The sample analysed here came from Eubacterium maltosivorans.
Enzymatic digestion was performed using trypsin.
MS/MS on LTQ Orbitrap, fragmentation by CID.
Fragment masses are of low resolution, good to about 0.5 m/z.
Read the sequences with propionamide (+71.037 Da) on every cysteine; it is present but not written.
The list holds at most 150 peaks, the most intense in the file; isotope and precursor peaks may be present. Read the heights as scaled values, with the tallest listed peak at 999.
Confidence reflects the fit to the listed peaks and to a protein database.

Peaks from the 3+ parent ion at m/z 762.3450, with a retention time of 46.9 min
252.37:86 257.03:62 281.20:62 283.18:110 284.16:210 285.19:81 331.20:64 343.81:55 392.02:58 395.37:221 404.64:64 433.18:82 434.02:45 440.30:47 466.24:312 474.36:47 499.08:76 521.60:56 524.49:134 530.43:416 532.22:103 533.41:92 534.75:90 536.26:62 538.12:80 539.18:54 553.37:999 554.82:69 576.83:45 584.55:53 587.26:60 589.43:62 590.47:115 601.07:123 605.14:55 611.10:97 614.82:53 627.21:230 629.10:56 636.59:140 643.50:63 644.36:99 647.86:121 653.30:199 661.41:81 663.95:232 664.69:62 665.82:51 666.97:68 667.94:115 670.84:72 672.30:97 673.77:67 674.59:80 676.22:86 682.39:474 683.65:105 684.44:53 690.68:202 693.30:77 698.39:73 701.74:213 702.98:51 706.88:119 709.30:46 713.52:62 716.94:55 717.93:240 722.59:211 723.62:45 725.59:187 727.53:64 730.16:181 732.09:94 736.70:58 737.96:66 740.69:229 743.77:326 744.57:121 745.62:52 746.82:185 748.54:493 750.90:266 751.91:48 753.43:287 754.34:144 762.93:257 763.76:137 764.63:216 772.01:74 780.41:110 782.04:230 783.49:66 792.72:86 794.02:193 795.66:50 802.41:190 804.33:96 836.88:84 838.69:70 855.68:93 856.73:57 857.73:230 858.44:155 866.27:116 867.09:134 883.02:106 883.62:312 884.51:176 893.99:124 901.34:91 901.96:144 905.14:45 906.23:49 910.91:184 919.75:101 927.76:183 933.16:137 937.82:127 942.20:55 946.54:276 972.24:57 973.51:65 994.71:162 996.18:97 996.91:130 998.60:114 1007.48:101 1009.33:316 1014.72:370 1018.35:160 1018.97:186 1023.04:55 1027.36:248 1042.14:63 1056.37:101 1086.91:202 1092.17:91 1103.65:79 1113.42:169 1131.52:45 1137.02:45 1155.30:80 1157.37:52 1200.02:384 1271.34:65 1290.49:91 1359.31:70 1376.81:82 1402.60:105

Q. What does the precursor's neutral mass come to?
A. Mass (neutral) 2284.013 Da, computed as (m/z − 1.00728) × 3.

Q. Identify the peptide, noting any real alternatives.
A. IGTTYKNDGYSAMNSESAYGR (very high)

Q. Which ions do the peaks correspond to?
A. 553.37 (y5) | 682.39 (y6) | 1014.72 (y9) | 883.62 (y8) | 466.24 (y4) | 395.37 (y3) | 1086.91 (y20²⁺) | 802.41 (b15²⁺ or y15-H2O²⁺) | 884.51 (y8 13C) | 636.59 (b12²⁺) | 601.07 (b11²⁺) | 1402.60 (b13) | 1007.48 (y18²⁺) | 1056.37 (b20²⁺)

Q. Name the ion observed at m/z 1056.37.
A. m/z 1056.37 is due to b20²⁺, that is, the first 20 residues (IGTTYKNDGYSAMNSESAYG), charge 2+.

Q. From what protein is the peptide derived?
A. ABC transporter substrate-binding protein (CPZ25_014725, A0A4P9CAC2), residues 43 to 63.